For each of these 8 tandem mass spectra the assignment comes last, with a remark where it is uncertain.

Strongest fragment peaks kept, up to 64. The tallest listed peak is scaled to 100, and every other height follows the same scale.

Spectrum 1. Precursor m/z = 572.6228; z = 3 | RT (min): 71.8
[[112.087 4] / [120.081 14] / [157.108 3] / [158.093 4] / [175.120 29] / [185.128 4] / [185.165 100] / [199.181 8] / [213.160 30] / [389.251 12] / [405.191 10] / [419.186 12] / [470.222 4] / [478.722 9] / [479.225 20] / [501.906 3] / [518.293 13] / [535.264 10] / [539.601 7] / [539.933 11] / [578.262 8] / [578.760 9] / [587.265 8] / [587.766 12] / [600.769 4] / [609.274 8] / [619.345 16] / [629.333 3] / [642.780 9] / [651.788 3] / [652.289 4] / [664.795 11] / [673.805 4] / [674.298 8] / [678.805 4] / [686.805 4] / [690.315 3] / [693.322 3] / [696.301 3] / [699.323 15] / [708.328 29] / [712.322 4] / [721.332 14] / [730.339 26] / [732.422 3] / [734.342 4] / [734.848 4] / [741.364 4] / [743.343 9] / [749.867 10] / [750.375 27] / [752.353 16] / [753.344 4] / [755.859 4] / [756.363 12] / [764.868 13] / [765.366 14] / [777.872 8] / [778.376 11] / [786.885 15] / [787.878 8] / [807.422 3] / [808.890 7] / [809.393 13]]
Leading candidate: VLLESEQFLTELTR + a calcium ion in place of two protons (+37.947 Da) (site open) [fairly confident, 90%]
Identified fragments:
[[112.087 4] [Imm-R-17] / [120.081 14] [Imm-F] / [157.108 3] [y1-18] / [158.093 4] [y1-17] / [175.120 29] [y1] / [185.128 4] [unassigned] / [185.165 100] [a2] / [199.181 8] [unassigned] / [213.160 30] [b2] / [389.251 12] [y3] / [405.191 10] [unassigned] / [419.186 12] [unassigned] / [470.222 4] [unassigned] / [478.722 9] [unassigned] / [479.225 20] [unassigned] / [501.906 3] [y12(3+)] / [518.293 13] [y4] / [535.264 10] [unassigned] / [539.601 7] [y13(3+)] / [539.933 11] [y13(3+) iso1] / [578.262 8] [unassigned] / [578.760 9] [y9-18(2+)] / [587.265 8] [unassigned] / [587.766 12] [y9(2+)] / [600.769 4] [unassigned] / [609.274 8] [unassigned] / [619.345 16] [y5] / [629.333 3] [unassigned] / [642.780 9] [unassigned] / [651.788 3] [unassigned] / [652.289 4] [unassigned] / [664.795 11] [unassigned] / [673.805 4] [unassigned] / [674.298 8] [unassigned] / [678.805 4] [unassigned] / [686.805 4] [y11-18(2+)] / [690.315 3] [unassigned] / [693.322 3] [unassigned] / [696.301 3] [unassigned] / [699.323 15] [unassigned] / [708.328 29] [unassigned] / [712.322 4] [unassigned] / [721.332 14] [unassigned] / [730.339 26] [unassigned] / [732.422 3] [y6] / [734.342 4] [unassigned] / [734.848 4] [unassigned] / [741.364 4] [unassigned] / [743.343 9] [y12-18(2+)] / [749.867 10] [unassigned] / [750.375 27] [unassigned] / [752.353 16] [y12(2+)] / [753.344 4] [unassigned] / [755.859 4] [unassigned] / [756.363 12] [unassigned] / [764.868 13] [unassigned] / [765.366 14] [unassigned] / [777.872 8] [unassigned] / [778.376 11] [unassigned] / [786.885 15] [unassigned] / [787.878 8] [unassigned] / [807.422 3] [unassigned] / [808.890 7] [y13(2+)] / [809.393 13] [y13(2+) iso1]]

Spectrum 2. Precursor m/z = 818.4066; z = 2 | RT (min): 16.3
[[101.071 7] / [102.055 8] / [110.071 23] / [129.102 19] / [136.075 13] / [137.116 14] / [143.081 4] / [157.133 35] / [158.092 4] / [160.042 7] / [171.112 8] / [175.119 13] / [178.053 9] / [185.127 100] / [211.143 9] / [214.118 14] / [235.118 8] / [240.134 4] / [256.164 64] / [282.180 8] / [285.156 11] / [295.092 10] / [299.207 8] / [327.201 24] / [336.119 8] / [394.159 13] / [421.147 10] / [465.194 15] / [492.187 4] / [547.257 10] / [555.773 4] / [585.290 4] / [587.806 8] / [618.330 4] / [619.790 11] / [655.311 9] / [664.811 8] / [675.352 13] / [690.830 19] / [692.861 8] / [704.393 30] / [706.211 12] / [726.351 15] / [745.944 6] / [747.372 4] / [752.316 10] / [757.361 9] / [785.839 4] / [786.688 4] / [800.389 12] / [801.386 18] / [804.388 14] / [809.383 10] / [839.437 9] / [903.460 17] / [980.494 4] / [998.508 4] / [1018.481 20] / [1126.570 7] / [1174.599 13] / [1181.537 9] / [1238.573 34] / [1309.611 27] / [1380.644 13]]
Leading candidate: no reliable match

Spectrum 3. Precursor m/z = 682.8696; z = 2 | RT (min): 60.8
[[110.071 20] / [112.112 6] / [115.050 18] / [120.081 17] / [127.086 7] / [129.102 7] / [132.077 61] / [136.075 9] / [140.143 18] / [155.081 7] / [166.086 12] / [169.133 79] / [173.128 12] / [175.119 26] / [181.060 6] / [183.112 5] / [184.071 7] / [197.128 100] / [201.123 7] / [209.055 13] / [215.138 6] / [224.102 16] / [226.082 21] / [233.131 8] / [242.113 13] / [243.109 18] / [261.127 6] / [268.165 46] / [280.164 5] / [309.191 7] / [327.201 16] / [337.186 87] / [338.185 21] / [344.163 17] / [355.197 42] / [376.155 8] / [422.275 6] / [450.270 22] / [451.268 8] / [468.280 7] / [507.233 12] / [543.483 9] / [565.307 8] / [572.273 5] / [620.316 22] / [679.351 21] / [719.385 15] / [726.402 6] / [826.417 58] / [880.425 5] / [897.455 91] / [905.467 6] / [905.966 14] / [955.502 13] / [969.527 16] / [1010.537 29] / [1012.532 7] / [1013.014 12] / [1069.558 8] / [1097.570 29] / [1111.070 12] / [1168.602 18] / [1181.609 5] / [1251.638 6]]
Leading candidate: (+26.02)-LGASLAFNNIYR [fairly confident, 90%]
Identified fragments:
[[110.071 20] [unassigned] / [112.112 6] [a1] / [115.050 18] [unassigned] / [120.081 17] [Imm-F] / [127.086 7] [unassigned] / [129.102 7] [unassigned] / [132.077 61] [unassigned] / [136.075 9] [Imm-Y] / [140.143 18] [unassigned] / [155.081 7] [unassigned] / [166.086 12] [unassigned] / [169.133 79] [a2] / [173.128 12] [internal-SL-28] / [175.119 26] [y1] / [181.060 6] [unassigned] / [183.112 5] [internal-SL-18] / [184.071 7] [unassigned] / [197.128 100] [b2] / [201.123 7] [internal-SL] / [209.055 13] [unassigned] / [215.138 6] [unassigned] / [224.102 16] [unassigned] / [226.082 21] [unassigned] / [233.131 8] [unassigned] / [242.113 13] [unassigned] / [243.109 18] [unassigned] / [261.127 6] [unassigned] / [268.165 46] [b3] / [280.164 5] [unassigned] / [309.191 7] [unassigned] / [327.201 16] [a4] / [337.186 87] [b4-18] / [338.185 21] [y2] / [344.163 17] [unassigned] / [355.197 42] [b4] / [376.155 8] [unassigned] / [422.275 6] [unassigned] / [450.270 22] [b5-18] / [451.268 8] [y3] / [468.280 7] [b5] / [507.233 12] [unassigned] / [543.483 9] [unassigned] / [565.307 8] [y4] / [572.273 5] [unassigned] / [620.316 22] [unassigned] / [679.351 21] [y5] / [719.385 15] [unassigned] / [726.402 6] [unassigned] / [826.417 58] [y6] / [880.425 5] [y7-17] / [897.455 91] [y7] / [905.467 6] [unassigned] / [905.966 14] [unassigned] / [955.502 13] [unassigned] / [969.527 16] [unassigned] / [1010.537 29] [y8] / [1012.532 7] [unassigned] / [1013.014 12] [unassigned] / [1069.558 8] [unassigned] / [1097.570 29] [y9] / [1111.070 12] [unassigned] / [1168.602 18] [y10] / [1181.609 5] [unassigned] / [1251.638 6] [unassigned]]

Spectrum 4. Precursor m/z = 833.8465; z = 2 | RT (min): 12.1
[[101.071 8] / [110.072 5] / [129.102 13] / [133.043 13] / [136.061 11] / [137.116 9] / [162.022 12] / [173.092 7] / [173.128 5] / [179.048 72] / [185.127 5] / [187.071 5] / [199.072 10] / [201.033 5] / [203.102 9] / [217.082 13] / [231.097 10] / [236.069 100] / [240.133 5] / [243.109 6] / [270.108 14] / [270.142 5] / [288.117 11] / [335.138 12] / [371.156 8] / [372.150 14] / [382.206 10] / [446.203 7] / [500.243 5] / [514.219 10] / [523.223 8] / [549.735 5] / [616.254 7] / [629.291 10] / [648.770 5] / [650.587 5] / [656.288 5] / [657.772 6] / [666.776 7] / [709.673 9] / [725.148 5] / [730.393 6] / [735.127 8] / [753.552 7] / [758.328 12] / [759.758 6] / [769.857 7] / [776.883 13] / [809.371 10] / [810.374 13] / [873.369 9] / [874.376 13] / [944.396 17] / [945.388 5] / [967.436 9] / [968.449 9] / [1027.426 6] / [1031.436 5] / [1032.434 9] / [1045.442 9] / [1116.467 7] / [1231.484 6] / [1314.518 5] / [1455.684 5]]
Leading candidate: AGNEKEEGETADTVGC(+57.02) [confident, 99%]
Identified fragments:
[[101.071 8] [a2] / [110.072 5] [unassigned] / [129.102 13] [unassigned] / [133.043 13] [Imm-C(cam)] / [136.061 11] [unassigned] / [137.116 9] [unassigned] / [162.022 12] [unassigned] / [173.092 7] [internal-TA] / [173.128 5] [unassigned] / [179.048 72] [y1] / [185.127 5] [unassigned] / [187.071 5] [internal-EG] / [199.072 10] [internal-DT-18] / [201.033 5] [unassigned] / [203.102 9] [internal-ET-28] / [217.082 13] [internal-DT] / [231.097 10] [internal-ET] / [236.069 100] [y2] / [240.133 5] [unassigned] / [243.109 6] [b3] / [270.108 14] [internal-GET-18] / [270.142 5] [unassigned] / [288.117 11] [internal-GET] / [335.138 12] [y3] / [371.156 8] [unassigned] / [372.150 14] [b4] / [382.206 10] [unassigned] / [446.203 7] [unassigned] / [500.243 5] [b5] / [514.219 10] [b10-18(2+)] / [523.223 8] [b10(2+)] / [549.735 5] [b11-18(2+)] / [616.254 7] [b12(2+)] / [629.291 10] [b6] / [648.770 5] [unassigned] / [650.587 5] [unassigned] / [656.288 5] [unassigned] / [657.772 6] [b13-18(2+)] / [666.776 7] [b13(2+)] / [709.673 9] [unassigned] / [725.148 5] [unassigned] / [730.393 6] [unassigned] / [735.127 8] [unassigned] / [753.552 7] [unassigned] / [758.328 12] [b7] / [759.758 6] [unassigned] / [769.857 7] [unassigned] / [776.883 13] [unassigned] / [809.371 10] [unassigned] / [810.374 13] [unassigned] / [873.369 9] [unassigned] / [874.376 13] [unassigned] / [944.396 17] [b9] / [945.388 5] [unassigned] / [967.436 9] [unassigned] / [968.449 9] [unassigned] / [1027.426 6] [b10-18] / [1031.436 5] [unassigned] / [1032.434 9] [unassigned] / [1045.442 9] [b10] / [1116.467 7] [b11] / [1231.484 6] [unassigned] / [1314.518 5] [unassigned] / [1455.684 5] [unassigned]]

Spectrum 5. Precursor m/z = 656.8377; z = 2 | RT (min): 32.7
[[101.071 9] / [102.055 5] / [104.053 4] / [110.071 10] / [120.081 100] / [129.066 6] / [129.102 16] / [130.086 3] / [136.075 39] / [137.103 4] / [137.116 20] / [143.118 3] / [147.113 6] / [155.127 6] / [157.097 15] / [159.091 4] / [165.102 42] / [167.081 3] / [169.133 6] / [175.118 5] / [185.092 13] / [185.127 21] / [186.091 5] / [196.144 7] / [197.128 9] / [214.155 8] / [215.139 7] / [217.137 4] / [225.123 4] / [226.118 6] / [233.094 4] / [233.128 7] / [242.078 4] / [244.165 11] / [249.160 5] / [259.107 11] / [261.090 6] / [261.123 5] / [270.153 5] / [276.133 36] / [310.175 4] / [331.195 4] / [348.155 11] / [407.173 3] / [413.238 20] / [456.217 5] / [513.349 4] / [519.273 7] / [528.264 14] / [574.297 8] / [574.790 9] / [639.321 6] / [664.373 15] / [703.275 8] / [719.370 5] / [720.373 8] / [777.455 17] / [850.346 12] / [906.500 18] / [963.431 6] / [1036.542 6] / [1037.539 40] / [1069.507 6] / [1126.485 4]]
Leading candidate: FQMELK(+8.01)DVER(+10.01) [confident, 99%]
Identified fragments:
[[101.071 9] [Imm-Q] / [102.055 5] [Imm-E] / [104.053 4] [Imm-M] / [110.071 10] [unassigned] / [120.081 100] [Imm-F] / [129.066 6] [unassigned] / [129.102 16] [unassigned] / [130.086 3] [unassigned] / [136.075 39] [unassigned] / [137.103 4] [unassigned] / [137.116 20] [unassigned] / [143.118 3] [unassigned] / [147.113 6] [unassigned] / [155.127 6] [unassigned] / [157.097 15] [unassigned] / [159.091 4] [unassigned] / [165.102 42] [unassigned] / [167.081 3] [unassigned] / [169.133 6] [unassigned] / [175.118 5] [unassigned] / [185.092 13] [unassigned] / [185.127 21] [y1] / [186.091 5] [unassigned] / [196.144 7] [unassigned] / [197.128 9] [unassigned] / [214.155 8] [unassigned] / [215.139 7] [unassigned] / [217.137 4] [unassigned] / [225.123 4] [unassigned] / [226.118 6] [unassigned] / [233.094 4] [internal-ME-28] / [233.128 7] [unassigned] / [242.078 4] [unassigned] / [244.165 11] [unassigned] / [249.160 5] [unassigned] / [259.107 11] [b2-17] / [261.090 6] [internal-ME] / [261.123 5] [unassigned] / [270.153 5] [unassigned] / [276.133 36] [b2] / [310.175 4] [unassigned] / [331.195 4] [unassigned] / [348.155 11] [unassigned] / [407.173 3] [b3] / [413.238 20] [y3] / [456.217 5] [unassigned] / [513.349 4] [unassigned] / [519.273 7] [y8(2+)] / [528.264 14] [y4] / [574.297 8] [y9-18(2+)] / [574.790 9] [y9-17(2+)] / [639.321 6] [unassigned] / [664.373 15] [y5] / [703.275 8] [unassigned] / [719.370 5] [unassigned] / [720.373 8] [unassigned] / [777.455 17] [y6] / [850.346 12] [unassigned] / [906.500 18] [y7] / [963.431 6] [unassigned] / [1036.542 6] [unassigned] / [1037.539 40] [y8] / [1069.507 6] [unassigned] / [1126.485 4] [unassigned]]

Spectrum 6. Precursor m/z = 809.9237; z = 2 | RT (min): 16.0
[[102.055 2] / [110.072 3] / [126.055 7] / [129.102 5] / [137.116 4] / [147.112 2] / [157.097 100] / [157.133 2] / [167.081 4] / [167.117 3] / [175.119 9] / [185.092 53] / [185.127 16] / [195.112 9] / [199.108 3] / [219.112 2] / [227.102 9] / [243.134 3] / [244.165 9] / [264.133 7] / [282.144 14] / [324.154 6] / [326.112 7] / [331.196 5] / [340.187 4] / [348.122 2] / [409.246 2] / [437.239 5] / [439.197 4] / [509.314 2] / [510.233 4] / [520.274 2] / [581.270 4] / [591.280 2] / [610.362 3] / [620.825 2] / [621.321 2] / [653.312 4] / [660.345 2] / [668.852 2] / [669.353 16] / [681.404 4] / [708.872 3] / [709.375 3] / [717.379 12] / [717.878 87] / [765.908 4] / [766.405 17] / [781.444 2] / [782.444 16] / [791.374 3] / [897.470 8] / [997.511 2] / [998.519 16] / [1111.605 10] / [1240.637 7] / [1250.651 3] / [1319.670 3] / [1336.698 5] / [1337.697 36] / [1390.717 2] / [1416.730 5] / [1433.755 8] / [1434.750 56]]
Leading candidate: SPPPELTDTATSTK(+8.01)R(+10.01) [confident, 99%]
Identified fragments:
[[102.055 2] [Imm-E] / [110.072 3] [unassigned] / [126.055 7] [unassigned] / [129.102 5] [unassigned] / [137.116 4] [unassigned] / [147.112 2] [unassigned] / [157.097 100] [a2] / [157.133 2] [unassigned] / [167.081 4] [b2-18] / [167.117 3] [y1-18] / [175.119 9] [unassigned] / [185.092 53] [b2] / [185.127 16] [y1] / [195.112 9] [internal-PP] / [199.108 3] [internal-PE-28] / [219.112 2] [unassigned] / [227.102 9] [internal-PE] / [243.134 3] [internal-EL] / [244.165 9] [unassigned] / [264.133 7] [b3-18] / [282.144 14] [b3] / [324.154 6] [internal-PPE] / [326.112 7] [unassigned] / [331.196 5] [unassigned] / [340.187 4] [internal-PEL] / [348.122 2] [unassigned] / [409.246 2] [unassigned] / [437.239 5] [internal-PPEL] / [439.197 4] [unassigned] / [509.314 2] [y4] / [510.233 4] [unassigned] / [520.274 2] [unassigned] / [581.270 4] [unassigned] / [591.280 2] [unassigned] / [610.362 3] [y5] / [620.825 2] [y11(2+)] / [621.321 2] [b6] / [653.312 4] [internal-PPELTD] / [660.345 2] [y12-18(2+)] / [668.852 2] [unassigned] / [669.353 16] [y12(2+)] / [681.404 4] [y6] / [708.872 3] [unassigned] / [709.375 3] [unassigned] / [717.379 12] [unassigned] / [717.878 87] [y13(2+)] / [765.908 4] [unassigned] / [766.405 17] [y14(2+)] / [781.444 2] [unassigned] / [782.444 16] [y7] / [791.374 3] [unassigned] / [897.470 8] [y8] / [997.511 2] [unassigned] / [998.519 16] [y9] / [1111.605 10] [y10] / [1240.637 7] [y11] / [1250.651 3] [unassigned] / [1319.670 3] [unassigned] / [1336.698 5] [unassigned] / [1337.697 36] [y12] / [1390.717 2] [unassigned] / [1416.730 5] [unassigned] / [1433.755 8] [unassigned] / [1434.750 56] [y13]]

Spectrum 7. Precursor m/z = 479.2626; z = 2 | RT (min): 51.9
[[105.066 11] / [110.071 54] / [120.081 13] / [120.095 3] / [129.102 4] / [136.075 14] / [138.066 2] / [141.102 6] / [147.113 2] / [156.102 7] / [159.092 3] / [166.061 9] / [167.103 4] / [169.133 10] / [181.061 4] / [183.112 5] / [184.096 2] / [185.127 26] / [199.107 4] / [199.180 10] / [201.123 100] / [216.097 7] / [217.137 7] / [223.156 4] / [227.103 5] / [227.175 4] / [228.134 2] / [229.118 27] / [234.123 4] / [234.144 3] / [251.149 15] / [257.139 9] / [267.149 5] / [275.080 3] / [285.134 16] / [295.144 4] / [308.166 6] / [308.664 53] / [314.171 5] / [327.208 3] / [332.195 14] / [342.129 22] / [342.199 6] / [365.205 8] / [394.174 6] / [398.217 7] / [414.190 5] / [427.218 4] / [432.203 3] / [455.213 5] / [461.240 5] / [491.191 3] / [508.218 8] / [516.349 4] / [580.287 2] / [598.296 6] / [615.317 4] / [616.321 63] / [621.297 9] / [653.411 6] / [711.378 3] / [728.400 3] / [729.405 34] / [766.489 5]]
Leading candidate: DIIHFFR(+10.01) [leaning, 80%]; alternatively other [doubtful, 20%]
Identified fragments:
[[105.066 11] [unassigned] / [110.071 54] [Imm-H] / [120.081 13] [Imm-F] / [120.095 3] [unassigned] / [129.102 4] [unassigned] / [136.075 14] [unassigned] / [138.066 2] [unassigned] / [141.102 6] [unassigned] / [147.113 2] [unassigned] / [156.102 7] [unassigned] / [159.092 3] [unassigned] / [166.061 9] [unassigned] / [167.103 4] [unassigned] / [169.133 10] [unassigned] / [181.061 4] [unassigned] / [183.112 5] [unassigned] / [184.096 2] [unassigned] / [185.127 26] [y1] / [199.107 4] [unassigned] / [199.180 10] [internal-II-28] / [201.123 100] [a2] / [216.097 7] [unassigned] / [217.137 7] [unassigned] / [223.156 4] [internal-IH-28] / [227.103 5] [unassigned] / [227.175 4] [internal-II] / [228.134 2] [unassigned] / [229.118 27] [b2] / [234.123 4] [unassigned] / [234.144 3] [unassigned] / [251.149 15] [internal-IH] / [257.139 9] [internal-HF-28] / [267.149 5] [internal-FF-28] / [275.080 3] [unassigned] / [285.134 16] [internal-HF] / [295.144 4] [internal-FF] / [308.166 6] [unassigned] / [308.664 53] [y4(2+)] / [314.171 5] [unassigned] / [327.208 3] [unassigned] / [332.195 14] [y2] / [342.129 22] [unassigned] / [342.199 6] [b3] / [365.205 8] [y5(2+)] / [394.174 6] [unassigned] / [398.217 7] [internal-IHF] / [414.190 5] [unassigned] / [427.218 4] [unassigned] / [432.203 3] [internal-HFF] / [455.213 5] [unassigned] / [461.240 5] [unassigned] / [491.191 3] [unassigned] / [508.218 8] [unassigned] / [516.349 4] [unassigned] / [580.287 2] [unassigned] / [598.296 6] [unassigned] / [615.317 4] [unassigned] / [616.321 63] [y4] / [621.297 9] [unassigned] / [653.411 6] [unassigned] / [711.378 3] [unassigned] / [728.400 3] [unassigned] / [729.405 34] [y5] / [766.489 5] [unassigned]]

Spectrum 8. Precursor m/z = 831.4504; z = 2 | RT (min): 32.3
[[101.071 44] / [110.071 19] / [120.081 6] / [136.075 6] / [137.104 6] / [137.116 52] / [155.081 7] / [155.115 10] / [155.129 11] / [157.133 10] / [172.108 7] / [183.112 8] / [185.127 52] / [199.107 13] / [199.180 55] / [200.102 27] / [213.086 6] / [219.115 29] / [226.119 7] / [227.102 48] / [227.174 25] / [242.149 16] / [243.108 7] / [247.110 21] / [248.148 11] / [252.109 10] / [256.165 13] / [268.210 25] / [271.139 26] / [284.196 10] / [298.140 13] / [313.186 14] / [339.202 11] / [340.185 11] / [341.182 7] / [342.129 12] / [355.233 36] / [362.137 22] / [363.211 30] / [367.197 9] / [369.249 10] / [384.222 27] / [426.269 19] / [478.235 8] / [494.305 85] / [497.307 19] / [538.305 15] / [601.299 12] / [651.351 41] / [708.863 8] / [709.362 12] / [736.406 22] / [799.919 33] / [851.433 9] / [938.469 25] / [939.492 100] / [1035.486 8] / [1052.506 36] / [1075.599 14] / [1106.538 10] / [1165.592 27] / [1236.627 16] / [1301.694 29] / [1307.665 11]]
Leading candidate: IIQAAINSDGGQPEIK(+8.01) [confident, 99%]
Identified fragments:
[[101.071 44] [Imm-Q] / [110.071 19] [unassigned] / [120.081 6] [unassigned] / [136.075 6] [unassigned] / [137.104 6] [unassigned] / [137.116 52] [y1-18] / [155.081 7] [unassigned] / [155.115 10] [unassigned] / [155.129 11] [y1] / [157.133 10] [unassigned] / [172.108 7] [unassigned] / [183.112 8] [unassigned] / [185.127 52] [unassigned] / [199.107 13] [unassigned] / [199.180 55] [a2] / [200.102 27] [unassigned] / [213.086 6] [unassigned] / [219.115 29] [unassigned] / [226.119 7] [unassigned] / [227.102 48] [unassigned] / [227.174 25] [b2] / [242.149 16] [unassigned] / [243.108 7] [internal-GGQ] / [247.110 21] [unassigned] / [248.148 11] [unassigned] / [252.109 10] [unassigned] / [256.165 13] [internal-AAI] / [268.210 25] [y2] / [271.139 26] [internal-QAA] / [284.196 10] [unassigned] / [298.140 13] [unassigned] / [313.186 14] [internal-IQA] / [339.202 11] [unassigned] / [340.185 11] [internal-PEI] / [341.182 7] [unassigned] / [342.129 12] [unassigned] / [355.233 36] [b3] / [362.137 22] [unassigned] / [363.211 30] [unassigned] / [367.197 9] [unassigned] / [369.249 10] [unassigned] / [384.222 27] [internal-IQAA] / [426.269 19] [b4] / [478.235 8] [unassigned] / [494.305 85] [y4] / [497.307 19] [b5] / [538.305 15] [unassigned] / [601.299 12] [unassigned] / [651.351 41] [unassigned] / [708.863 8] [unassigned] / [709.362 12] [y14-18(2+)] / [736.406 22] [y7] / [799.919 33] [unassigned] / [851.433 9] [y8] / [938.469 25] [y9] / [939.492 100] [unassigned] / [1035.486 8] [y10-17] / [1052.506 36] [y10] / [1075.599 14] [unassigned] / [1106.538 10] [unassigned] / [1165.592 27] [y11] / [1236.627 16] [y12] / [1301.694 29] [unassigned] / [1307.665 11] [y13]]

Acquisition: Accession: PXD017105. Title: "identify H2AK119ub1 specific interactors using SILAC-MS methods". organism=Homo sapiens. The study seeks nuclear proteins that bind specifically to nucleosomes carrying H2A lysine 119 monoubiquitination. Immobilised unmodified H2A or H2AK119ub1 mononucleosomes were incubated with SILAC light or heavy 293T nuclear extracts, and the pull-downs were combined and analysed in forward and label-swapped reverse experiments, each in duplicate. The sample: strain: HEK293T; material: nuclear extract pull-down; extract: mononucleosome pull-down, in-gel digest; bait: H2AK119ub1 mononucleosome and unmodified H2A mononucleosome mixed. The digest was prepared with trypsin. Instrument and fragmentation method: Q Exactive, HCD.